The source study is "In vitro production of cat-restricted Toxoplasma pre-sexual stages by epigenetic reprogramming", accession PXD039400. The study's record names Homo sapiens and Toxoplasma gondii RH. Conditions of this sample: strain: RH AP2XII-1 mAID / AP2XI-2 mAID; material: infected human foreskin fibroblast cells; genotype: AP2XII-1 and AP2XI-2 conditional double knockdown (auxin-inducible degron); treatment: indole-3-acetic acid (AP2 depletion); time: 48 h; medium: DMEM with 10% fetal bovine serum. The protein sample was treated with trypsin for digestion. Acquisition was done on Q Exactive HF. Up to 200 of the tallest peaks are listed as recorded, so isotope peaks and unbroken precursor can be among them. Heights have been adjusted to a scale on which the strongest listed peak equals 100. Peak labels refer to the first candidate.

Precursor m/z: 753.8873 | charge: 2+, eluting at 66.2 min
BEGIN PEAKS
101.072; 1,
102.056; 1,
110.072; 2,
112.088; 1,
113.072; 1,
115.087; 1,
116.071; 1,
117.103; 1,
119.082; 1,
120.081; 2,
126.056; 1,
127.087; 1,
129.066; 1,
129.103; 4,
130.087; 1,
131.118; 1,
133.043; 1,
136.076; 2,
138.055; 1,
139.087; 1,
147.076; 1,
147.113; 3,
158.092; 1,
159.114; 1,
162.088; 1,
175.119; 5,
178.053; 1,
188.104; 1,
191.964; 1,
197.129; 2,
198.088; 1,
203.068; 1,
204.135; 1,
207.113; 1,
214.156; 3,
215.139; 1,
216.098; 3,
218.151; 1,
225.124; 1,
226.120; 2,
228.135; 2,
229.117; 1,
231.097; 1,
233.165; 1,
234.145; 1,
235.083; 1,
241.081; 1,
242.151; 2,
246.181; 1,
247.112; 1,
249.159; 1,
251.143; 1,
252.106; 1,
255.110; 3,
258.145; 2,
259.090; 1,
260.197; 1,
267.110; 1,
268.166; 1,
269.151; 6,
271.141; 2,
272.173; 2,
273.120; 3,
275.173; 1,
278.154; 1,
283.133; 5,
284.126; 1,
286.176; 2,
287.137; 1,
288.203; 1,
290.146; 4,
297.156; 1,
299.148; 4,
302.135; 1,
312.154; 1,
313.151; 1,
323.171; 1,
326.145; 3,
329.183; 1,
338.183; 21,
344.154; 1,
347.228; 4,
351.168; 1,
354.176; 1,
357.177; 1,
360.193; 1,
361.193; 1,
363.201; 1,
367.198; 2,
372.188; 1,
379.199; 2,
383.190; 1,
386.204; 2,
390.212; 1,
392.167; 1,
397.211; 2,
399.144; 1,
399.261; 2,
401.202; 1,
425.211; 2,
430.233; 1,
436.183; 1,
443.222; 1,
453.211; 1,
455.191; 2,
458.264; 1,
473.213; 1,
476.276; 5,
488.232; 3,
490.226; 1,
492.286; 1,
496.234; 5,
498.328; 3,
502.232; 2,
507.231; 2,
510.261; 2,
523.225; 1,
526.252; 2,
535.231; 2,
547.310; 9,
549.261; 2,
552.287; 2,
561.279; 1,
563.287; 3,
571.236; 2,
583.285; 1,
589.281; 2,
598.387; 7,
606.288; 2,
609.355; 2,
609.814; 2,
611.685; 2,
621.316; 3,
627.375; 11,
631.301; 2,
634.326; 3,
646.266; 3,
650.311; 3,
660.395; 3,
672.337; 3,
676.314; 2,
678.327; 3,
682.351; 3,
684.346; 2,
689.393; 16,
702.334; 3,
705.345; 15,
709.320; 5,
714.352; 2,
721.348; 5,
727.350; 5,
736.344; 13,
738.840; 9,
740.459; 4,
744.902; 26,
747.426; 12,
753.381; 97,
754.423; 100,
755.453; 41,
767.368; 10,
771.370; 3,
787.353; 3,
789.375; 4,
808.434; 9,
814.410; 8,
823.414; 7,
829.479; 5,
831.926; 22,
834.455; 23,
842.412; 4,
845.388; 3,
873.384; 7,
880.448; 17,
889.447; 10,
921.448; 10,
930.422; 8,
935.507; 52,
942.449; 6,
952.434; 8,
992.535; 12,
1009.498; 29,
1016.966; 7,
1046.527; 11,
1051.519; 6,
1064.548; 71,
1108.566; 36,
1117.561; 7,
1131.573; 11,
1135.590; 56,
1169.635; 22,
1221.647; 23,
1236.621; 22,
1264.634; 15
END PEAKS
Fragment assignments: 147.113 y1 | 260.197 y2 | 347.228 y3 | 476.276 y4 | 547.310 y5 | 660.395 y6 | 747.426 y7 | 834.455 y8 | 935.507 y9 | 1064.548 y10 | 1135.590 y11 | 271.141 b3 | 372.188 b4 | 443.222 b5 | 130.087 y1-NH3 | 458.264 y4-H2O | 609.814 y12-H2O++ | 139.087 b2-H2O | 354.176 b4-H2O | 425.211 b5-H2O | 942.449 b10-H2O | 129.103 a2 | 255.110 int(GNT-H2O) | 273.120 int(GNT) | 284.126 int(TAE-H2O) | 287.137 int(NTA) | 302.135 int(TAE) | 401.202 int(SLAE) | 102.056 imm(E)
Potential peptides:
#1 VGNTAETSSLAESLK, 99%
PTMs: none; Matched intensity: 23%; Organism: Toxoplasma gondii; Neutral mass: 1505.760 Da